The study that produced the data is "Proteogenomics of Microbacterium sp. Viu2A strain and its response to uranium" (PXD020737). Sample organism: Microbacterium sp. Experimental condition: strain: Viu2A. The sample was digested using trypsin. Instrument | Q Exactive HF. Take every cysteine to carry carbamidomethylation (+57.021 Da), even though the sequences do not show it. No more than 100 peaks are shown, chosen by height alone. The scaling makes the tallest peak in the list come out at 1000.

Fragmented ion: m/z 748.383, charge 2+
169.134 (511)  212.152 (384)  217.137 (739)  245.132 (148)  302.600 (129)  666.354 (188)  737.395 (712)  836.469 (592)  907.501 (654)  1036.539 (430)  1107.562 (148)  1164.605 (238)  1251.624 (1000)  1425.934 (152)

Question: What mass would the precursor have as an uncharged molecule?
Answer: It comes to 1494.751 Da, via (m/z − 1.00728) × 2.

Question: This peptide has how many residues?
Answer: Peptide length = 15 residues.

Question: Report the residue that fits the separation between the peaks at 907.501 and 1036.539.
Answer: For a gap of 129.038, the match is glutamate (E), with residue mass 129.043.

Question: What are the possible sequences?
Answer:
* LMSGAEAVASGLFSR (confidence 0.99)

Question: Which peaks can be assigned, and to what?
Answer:
ion	m/z
a_2	217.14
b_2	245.13
y_6	666.35
y_7	737.40
y_8	836.47
y_9	907.50
y_10	1036.54
y_11	1107.56
y_12	1164.61
y_13	1251.62